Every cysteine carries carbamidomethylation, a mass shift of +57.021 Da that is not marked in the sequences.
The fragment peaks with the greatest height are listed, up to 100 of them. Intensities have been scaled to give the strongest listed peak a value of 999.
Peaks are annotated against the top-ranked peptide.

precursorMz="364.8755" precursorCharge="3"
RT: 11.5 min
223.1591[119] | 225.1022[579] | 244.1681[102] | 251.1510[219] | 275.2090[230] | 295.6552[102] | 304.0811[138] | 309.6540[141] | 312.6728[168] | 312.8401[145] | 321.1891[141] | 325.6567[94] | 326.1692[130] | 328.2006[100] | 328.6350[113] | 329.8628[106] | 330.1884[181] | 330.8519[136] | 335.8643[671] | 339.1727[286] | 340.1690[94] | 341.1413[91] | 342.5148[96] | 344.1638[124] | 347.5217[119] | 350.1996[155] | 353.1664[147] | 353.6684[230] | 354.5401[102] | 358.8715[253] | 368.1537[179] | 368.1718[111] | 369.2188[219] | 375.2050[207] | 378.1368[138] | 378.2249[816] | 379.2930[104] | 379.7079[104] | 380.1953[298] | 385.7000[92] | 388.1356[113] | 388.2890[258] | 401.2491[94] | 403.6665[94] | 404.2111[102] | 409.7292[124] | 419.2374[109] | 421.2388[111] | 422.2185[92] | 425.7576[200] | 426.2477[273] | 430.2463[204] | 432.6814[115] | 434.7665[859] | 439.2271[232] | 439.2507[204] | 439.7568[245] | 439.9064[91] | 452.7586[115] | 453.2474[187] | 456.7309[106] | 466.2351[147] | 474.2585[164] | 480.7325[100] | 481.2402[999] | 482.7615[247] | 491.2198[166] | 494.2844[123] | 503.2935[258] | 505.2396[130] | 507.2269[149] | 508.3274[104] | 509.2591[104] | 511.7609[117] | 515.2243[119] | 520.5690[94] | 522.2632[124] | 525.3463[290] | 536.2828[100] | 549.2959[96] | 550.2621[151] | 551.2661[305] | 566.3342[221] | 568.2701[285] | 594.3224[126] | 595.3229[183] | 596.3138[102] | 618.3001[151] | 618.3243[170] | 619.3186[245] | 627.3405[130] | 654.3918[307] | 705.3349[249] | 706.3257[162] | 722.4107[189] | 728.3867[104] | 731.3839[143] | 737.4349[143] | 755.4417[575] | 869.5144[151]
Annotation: 225.10: b2, 275.21: y2, 335.86: y8^3, 344.16: b6-H2O^2, 353.17: b6^2, 358.87: prec-H2O^3, 368.15: TEH internal, 369.22: y6-H2O^2, 378.22: y6^2, 388.29: y3, 425.76: y7-H2O^2, 426.25: y7-NH3^2, 434.77: y7^2, 439.23: b4, 481.24: HLTE internal, 494.28: y8-H2O^2, 503.29: y8^2, 508.33: y4-NH3, 525.35: y4, 550.26: b5-H2O, 568.27: b5, 654.39: y5, 705.33: b6, 737.43: y6-H2O, 755.44: y6
Plausible peptides:
1) SHLTEHLKK | secure
Mods: none
Elemental formula: C48H81N15O14
Calculated monoisotopic mass: 1091.6087 Da
Error: -3.7 ppm
Source protein: Small ribosomal subunit protein uS15 (rpsO, A0A1G5B0E8)
Residues: 36-44
Peptide ends: one end was not made by the enzyme

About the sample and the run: The sample material stems from Flavobacterium sp. F52. Conditions of this sample: strain: DSM2064 (UW101); material: whole cells; medium: minimal A medium with glucose. The proteins were cleaved with trypsin. The data come from Orbitrap Fusion.